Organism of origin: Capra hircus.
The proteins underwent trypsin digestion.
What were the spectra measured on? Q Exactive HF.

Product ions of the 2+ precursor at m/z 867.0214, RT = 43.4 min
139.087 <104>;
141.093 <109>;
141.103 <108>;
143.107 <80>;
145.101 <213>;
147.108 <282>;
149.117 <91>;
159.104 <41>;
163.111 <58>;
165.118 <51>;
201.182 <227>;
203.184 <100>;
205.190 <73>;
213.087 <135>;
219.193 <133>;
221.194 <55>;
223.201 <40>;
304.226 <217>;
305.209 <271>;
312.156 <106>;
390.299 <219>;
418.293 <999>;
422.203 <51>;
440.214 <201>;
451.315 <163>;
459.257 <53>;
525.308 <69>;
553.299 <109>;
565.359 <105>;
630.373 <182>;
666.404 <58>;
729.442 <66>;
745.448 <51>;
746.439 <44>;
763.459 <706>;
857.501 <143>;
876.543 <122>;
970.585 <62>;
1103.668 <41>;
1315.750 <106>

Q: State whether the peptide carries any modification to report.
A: Yes; an iTRAQ 8-plex tag on the N-terminus and an iTRAQ 8-plex tag on K10.

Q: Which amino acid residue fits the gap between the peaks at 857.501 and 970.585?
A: The gap is 113.084, which matches leucine or isoleucine (L/I), residue mass 113.084.

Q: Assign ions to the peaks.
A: 418.293 b1, 763.459 y4, 305.209 intact tag, 390.299 a1, 440.214 internal PDVQ, 630.373 b3, 451.315 y1, 857.501 b5, 213.087 internal PD, 876.543 y5, 553.299 internal PDVQL, 312.156 internal PDV, 1315.750 y9, 565.359 y2, 729.442 b4, 970.585 b6, 666.404 y3, 745.448 y4-H2O, 746.439 y4-NH3, 1103.668 y7

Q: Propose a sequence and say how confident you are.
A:
1. (+304.21)-LPDVQLPTNK(+304.21) (99%)

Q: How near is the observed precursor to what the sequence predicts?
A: Theoretical m/z 867.0245; mass error -3.6 ppm.

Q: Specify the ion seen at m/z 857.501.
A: mz=857.501; ion=b5; description=the first 5 residues (LPDVQ), charge 1+